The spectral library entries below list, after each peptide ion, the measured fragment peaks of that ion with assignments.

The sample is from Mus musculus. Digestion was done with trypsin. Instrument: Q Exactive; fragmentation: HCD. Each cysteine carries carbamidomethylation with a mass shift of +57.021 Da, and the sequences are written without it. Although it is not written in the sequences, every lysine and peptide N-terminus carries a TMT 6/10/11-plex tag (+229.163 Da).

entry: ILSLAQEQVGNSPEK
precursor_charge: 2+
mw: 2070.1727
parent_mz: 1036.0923
mass_to_charge: [230.170,376.276,343.254,602.372,543.371,315.259,860.467,656.455,727.491,456.339,188.160,110.072,855.549,525.360,984.587,638.443,689.401,959.534,248.181,342.270,1212.738,1112.645,772.432,706.338,505.317,1343.682,1087.596,628.463,176.160,235.118,577.350,301.208,744.518,447.314,313.244,101.071,372.244,818.792,489.547,479.243,120.081,515.376,900.875,513.358,445.241,170.466,1409.056,287.040,674.498,273.213,175.119,260.093,1080.910,133.555,188.110,456.734,256.523,957.724,200.104,156.115,310.189,169.498,175.614,105.596]
int: [100,45,42,35,26,22,21,21,19,19,12,12,11,11,9,9,8,8,4,4,4,4,3,3,3,3,3,3,3,3,3,3,3,3,3,3,3,2,2,2,2,2,2,2,2,2,2,2,2,2,2,2,2,2,2,2,2,2,2,2,2,2,2,2]
label: ["tag ion","y1","b1","y3","b3","a1","y6","b4","b5","b2",null,null,"b6","b3-H2O","b7","b4-H2O","y4","y7",null,null,null,"b8",null,null,"y2",null,"y8","a4",null,null,null,null,null,null,null,"immonium Q",null,null,null,null,null,"a3",null,null,null,null,null,null,null,null,null,null,null,null,null,null,null,null,"internal AQ",null,null,null,null,null]
Probability: 0.99

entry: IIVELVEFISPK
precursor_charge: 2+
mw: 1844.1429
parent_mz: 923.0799
mass_to_charge: [230.170,473.329,343.254,684.449,456.338,376.276,560.361,315.259,797.533,555.406,1025.645,896.602,820.512,188.160,428.344,120.081,542.350,949.558,673.446,186.153,656.455,1172.710,229.118,342.202,1048.618,317.166,342.269,176.160,527.411,1161.710,185.165,213.160,628.256,230.182,472.327,769.538,455.285,175.156,872.820,473.364,473.294,229.167,1690.010,316.163,498.360,316.200,1389.822,455.317,386.259,272.172,315.204,444.249,231.113,441.270,230.158,614.973,449.305,342.251,261.159,440.698,313.245]
int: [100,88,61,52,46,37,35,30,30,26,18,16,10,9,8,7,7,7,6,5,5,5,4,4,4,4,4,4,3,3,3,2,2,2,2,2,2,2,2,2,2,1,1,1,1,1,1,1,1,1,1,1,1,1,1,1,1,1,1,1,1]
label: ["tag ion","y2","b1","b4","b2","y1","y3","a1","b5","b3","b7","b6","y5",null,"a2","immonium F","y3-H2O","y6","y4",null,"a4","b8","internal VE","internal IVE","y7",null,null,null,"a3","y8","internal IV-CO","internal IV",null,null,null,"a5","internal IVEL",null,null,null,null,null,null,null,null,null,"y10","y2-H2O",null,null,null,null,null,"internal VELV",null,null,null,null,"internal FI",null,null]
Probability: 0.99

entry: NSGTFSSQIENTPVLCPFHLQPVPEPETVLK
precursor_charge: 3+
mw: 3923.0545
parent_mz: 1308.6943
mass_to_charge: [110.072,915.568,1141.664,1196.056,489.361,376.275,589.313,230.170,1338.788,1337.781,823.415,1038.506,689.474,169.133,197.129,488.268,382.187,736.382,310.140,361.198,495.273,216.098,1295.652,1143.663,3944.402,1152.591,1151.574,431.247,910.449,120.081,588.431,1280.637,227.103,1497.723,146.910,942.613,3215.912,217.133,437.717,251.150,2789.005,403.249,869.144,405.160,412.212,784.244,919.330,558.019,553.218,464.946,333.757,120.634,505.101,185.502,116.947,197.428,123.767]
int: [100,96,79,79,63,63,49,48,46,41,40,33,30,18,18,17,16,15,15,14,14,13,13,13,13,13,13,12,12,12,11,11,11,11,11,11,11,11,10,10,10,10,10,10,9,8,8,8,8,8,8,8,8,7,7,7,7]
label: ["immonium H","y6","y8",null,"y2","y1","b4","tag ion","y10 isotope","y10","b6","b8","y4","internal PV-CO","internal PV","b3","internal PFH","b5",null,null,"internal PFHL","internal SQ",null,null,null,null,"b9","b2","b7","immonium F","y3","b10","internal PE",null,null,null,null,null,null,"internal HL",null,"a2",null,"internal CPF",null,null,null,null,null,null,null,null,null,null,null,null,null]
Probability: 0.99